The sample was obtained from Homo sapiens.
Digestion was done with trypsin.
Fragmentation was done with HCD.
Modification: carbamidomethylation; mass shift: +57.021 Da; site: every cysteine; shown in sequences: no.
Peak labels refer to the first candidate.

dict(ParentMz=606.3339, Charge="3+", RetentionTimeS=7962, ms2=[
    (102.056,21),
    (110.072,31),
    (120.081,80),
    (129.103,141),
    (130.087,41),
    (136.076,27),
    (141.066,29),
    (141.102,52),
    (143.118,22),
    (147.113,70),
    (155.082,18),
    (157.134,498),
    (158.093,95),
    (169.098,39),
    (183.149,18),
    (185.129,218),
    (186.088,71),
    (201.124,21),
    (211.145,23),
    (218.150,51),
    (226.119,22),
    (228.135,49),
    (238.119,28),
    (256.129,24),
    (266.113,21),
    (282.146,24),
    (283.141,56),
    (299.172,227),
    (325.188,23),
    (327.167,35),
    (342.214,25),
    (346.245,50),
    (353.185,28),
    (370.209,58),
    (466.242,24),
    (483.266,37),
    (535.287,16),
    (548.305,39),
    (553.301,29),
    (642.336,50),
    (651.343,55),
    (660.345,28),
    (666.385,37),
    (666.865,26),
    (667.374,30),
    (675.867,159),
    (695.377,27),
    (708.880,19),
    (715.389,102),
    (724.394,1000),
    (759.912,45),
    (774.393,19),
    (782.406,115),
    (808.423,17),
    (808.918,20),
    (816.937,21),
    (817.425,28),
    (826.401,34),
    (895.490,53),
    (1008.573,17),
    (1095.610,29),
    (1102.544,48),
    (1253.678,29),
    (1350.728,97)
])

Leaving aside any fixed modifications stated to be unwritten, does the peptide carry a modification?
The answer is no.

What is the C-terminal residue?
That is lysine (K).

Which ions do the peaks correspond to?
147.113 → y1 +K
218.150 → y2 +A
346.245 → y3 +K
548.305 → y5 +SD
695.377 → y6 +F
782.406 → y7 +S
895.490 → y8 +I
1008.573 → y9 +L
1095.610 → y10 +S
1253.678 → y12 +GT
1350.728 → y13 +P
675.867 → y13^2
724.394 → y14^2 +P
759.912 → y15^2 +A
816.937 → y16^2 +N
185.129 → b2 +AL
299.172 → b3 +N
370.209 → b4 +A
129.103 → y1-H2O
130.087 → y1-NH3
201.124 → y2-NH3
666.865 → y13-H2O^2
715.389 → y14-H2O^2
808.423 → y16-NH3^2
282.146 → b3-NH3
353.185 → b4-NH3
157.134 → a2
342.214 → a4
141.102 → int. AP-CO
155.082 → int. PG
158.093 → int. NA-CO
169.098 → int. AP
186.088 → int. NA
228.135 → int. LN
238.119 → int. PGT-H2O
256.129 → int. PGT
283.141 → int. NAP
553.301 → int. PPGTSL
120.081 → immonium F
808.918 → y16-NH3^2 13C

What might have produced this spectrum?
ALNAPPGTSLISFSDKAK (99%)

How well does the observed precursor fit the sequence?
m/z (calc) = 606.3316; error = +3.7 ppm.

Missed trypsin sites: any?
Cleavage did not occur after K16; the total is 1.